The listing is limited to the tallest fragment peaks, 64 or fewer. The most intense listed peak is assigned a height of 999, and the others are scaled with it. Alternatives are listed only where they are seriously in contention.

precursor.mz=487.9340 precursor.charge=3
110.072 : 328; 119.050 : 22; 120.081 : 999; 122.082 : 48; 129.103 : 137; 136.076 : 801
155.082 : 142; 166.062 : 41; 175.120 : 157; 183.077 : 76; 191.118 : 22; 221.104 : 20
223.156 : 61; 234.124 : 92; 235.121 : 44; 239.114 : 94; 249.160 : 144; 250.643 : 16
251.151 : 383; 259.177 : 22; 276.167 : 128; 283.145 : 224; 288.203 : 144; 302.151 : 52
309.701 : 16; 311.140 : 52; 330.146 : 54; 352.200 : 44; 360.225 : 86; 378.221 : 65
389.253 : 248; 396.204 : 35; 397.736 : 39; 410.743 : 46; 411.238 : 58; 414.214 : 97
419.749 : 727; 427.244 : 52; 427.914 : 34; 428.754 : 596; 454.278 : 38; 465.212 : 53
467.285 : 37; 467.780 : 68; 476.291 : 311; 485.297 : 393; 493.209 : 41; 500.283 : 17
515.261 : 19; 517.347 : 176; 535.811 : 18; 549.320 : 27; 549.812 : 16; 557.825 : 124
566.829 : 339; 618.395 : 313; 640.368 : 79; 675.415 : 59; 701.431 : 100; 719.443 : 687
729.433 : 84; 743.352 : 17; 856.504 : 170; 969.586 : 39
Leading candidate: [-17.0265]-QAFYLHTTKLTR
ID confidence: confident
Molecular formula: C68H104N18O18
Monoisotopic mass: 1460.7776 Da
Precursor mass error: +1.8 ppm
Cleavages seen: 10 of 11
Protein's organism: Homo sapiens
Precursor neutral mass: 1460.780 Da
Interpreted peaks: 175.120 y1, 276.167 y2, 389.253 y3, 517.347 y4, 259.177 y4^2, 618.395 y5, 309.701 y5^2, 719.443 y6, 360.225 y6^2, 856.504 y7, 428.754 y7^2, 969.586 y8, 485.297 y8^2, 566.829 y9^2, 378.221 y9^3, 640.368 y10^2, 427.244 y10^3, 183.077 b2, 330.146 b3, 493.209 b4, 743.352 b6, 701.431 y6-H2O, 419.749 y7-H2O^2, 476.291 y8-H2O^2, 557.825 y9-H2O^2, 155.082 a2, 302.151 a3, 465.212 a4, 221.104 internal HT-H2O, 223.156 internal LH-CO, 239.114 internal HT, 251.151 internal LH, 283.145 internal FY-CO, 311.140 internal FY, 352.200 internal LHT, 414.214 internal YLH, 515.261 internal YLHT, 110.072 imm H, 120.081 imm F, 136.076 imm Y

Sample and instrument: Sample source (organism): Homo sapiens. Proteolysis was carried out with trypsin. Ion dissociation was performed by HCD.